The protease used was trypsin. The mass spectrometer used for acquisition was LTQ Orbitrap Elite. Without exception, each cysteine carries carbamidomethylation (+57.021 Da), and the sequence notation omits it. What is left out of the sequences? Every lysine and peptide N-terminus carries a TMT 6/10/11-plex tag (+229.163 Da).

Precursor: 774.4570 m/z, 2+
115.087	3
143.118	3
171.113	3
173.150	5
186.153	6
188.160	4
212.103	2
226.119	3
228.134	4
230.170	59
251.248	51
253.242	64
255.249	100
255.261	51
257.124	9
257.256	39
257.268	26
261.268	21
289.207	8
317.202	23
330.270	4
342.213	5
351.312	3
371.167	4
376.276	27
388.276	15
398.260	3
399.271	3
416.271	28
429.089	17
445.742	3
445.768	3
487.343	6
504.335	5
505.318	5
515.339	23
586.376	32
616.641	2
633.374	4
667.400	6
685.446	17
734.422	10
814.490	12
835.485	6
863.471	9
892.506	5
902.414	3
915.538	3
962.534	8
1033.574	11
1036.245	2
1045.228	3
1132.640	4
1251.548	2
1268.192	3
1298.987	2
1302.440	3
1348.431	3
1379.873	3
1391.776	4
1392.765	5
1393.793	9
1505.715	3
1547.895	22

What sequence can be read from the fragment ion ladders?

The neutral mass of the precursor (m/z 774.4570, 2+) is 1546.899 Da.

Series: y; read from: C-terminus; start: water plus a proton (19.018):
y1 376.276: +357.258 = K(+229.16)
y2 505.318: +129.042 = E
y3 633.374: +128.056 = Q
y4 734.422: +101.048 = T
y5 863.471: +129.049 = E
y6 962.534: +99.063 = V
y7 1033.574: +71.040 = A
y8 1132.640: +99.066 = V
From the last y ion to the whole peptide (MH+): 415.27 = perhaps S + V, after taking off the terminal +229.16 (order unknown)

Starting from a proton (1.007), the b series reads from the N-terminus:
b1 317.202: +316.195 = S with the terminal +229.16
b2 416.271: +99.069 = V
b3 515.339: +99.068 = V
b4 586.376: +71.037 = A
b5 685.446: +99.070 = V
b6 814.490: +129.044 = E
b7 915.538: +101.048 = T
Subtract the last b ion from the whole peptide (MH+, less water): 614.36 = a gap that this step does not resolve

Matched to SVVAVETQEK, 1546.897 Da calc.

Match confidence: 0.99
Annotated peaks: [(230.170, "tag ion"), (289.207, "a1"), (317.202, "b1"), (376.276, "y1"), (388.276, "a2"), (398.260, "b2-H2O"), (416.271, "b2"), (487.343, "a3"), (505.318, "y2"), (515.339, "b3"), (586.376, "b4"), (633.374, "y3"), (685.446, "b5"), (734.422, "y4"), (814.490, "b6"), (863.471, "y5"), (915.538, "b7"), (962.534, "y6"), (1033.574, "y7"), (1132.640, "y8"), (1547.895, "precursor")]